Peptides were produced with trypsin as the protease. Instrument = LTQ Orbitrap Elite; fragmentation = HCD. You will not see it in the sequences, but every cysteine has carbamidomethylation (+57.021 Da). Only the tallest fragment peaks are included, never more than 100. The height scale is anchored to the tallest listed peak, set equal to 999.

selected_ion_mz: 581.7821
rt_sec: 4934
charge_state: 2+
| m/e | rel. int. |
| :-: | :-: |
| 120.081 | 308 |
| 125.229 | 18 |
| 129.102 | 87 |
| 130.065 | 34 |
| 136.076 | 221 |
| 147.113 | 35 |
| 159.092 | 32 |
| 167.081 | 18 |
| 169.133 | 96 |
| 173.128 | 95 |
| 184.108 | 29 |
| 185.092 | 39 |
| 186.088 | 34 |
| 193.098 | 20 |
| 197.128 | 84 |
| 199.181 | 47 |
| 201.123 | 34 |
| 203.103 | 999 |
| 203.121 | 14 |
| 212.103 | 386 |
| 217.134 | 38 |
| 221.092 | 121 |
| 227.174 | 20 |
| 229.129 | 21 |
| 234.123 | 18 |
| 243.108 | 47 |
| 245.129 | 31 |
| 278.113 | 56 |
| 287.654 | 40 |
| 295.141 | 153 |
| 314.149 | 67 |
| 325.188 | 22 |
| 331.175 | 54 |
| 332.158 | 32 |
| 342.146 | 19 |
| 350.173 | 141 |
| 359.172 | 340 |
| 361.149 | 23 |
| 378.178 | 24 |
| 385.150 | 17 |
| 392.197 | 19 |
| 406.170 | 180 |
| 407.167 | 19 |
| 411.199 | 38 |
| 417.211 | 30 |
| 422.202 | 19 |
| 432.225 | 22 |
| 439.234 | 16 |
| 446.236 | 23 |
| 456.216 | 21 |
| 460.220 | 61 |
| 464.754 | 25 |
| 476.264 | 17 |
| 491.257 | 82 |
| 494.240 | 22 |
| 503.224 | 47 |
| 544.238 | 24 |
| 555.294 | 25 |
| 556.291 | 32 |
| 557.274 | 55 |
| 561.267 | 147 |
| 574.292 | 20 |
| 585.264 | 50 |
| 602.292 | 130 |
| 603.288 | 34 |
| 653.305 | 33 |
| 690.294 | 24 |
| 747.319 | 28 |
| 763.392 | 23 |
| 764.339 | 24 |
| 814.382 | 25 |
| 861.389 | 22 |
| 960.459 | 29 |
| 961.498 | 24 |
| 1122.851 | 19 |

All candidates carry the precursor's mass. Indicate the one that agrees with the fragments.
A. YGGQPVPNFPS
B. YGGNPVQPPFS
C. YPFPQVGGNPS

The answer is A. Matched b and y ions stand at 9 for A, 3 for B and 2 for C.

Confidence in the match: 99%
Ion assignments: 203.103 [y2], 212.103 [internal PN], 359.172 [internal PNF], 120.081 [Imm-F], 136.076 [Imm-Y], 406.170 [b4], 561.267 [y5], 350.173 [y3], 602.292 [b6], 221.092 [b2], 169.133 [internal PV-CO], 197.128 [internal PV], 278.113 [b3], 585.264 [b6-NH3], 243.108 [internal GGQ], 503.224 [b5], 185.092 [y2-H2O], 217.134 [internal FP-CO], 186.088 [internal GQ], 332.158 [y3-H2O], 245.129 [internal FP], 184.108 [internal PN-CO], 960.459 [b9], 555.294 [internal PVPNF], 378.178 [a4], 544.238 [y5-NH3], 325.188 [internal QPV], 193.098 [a2]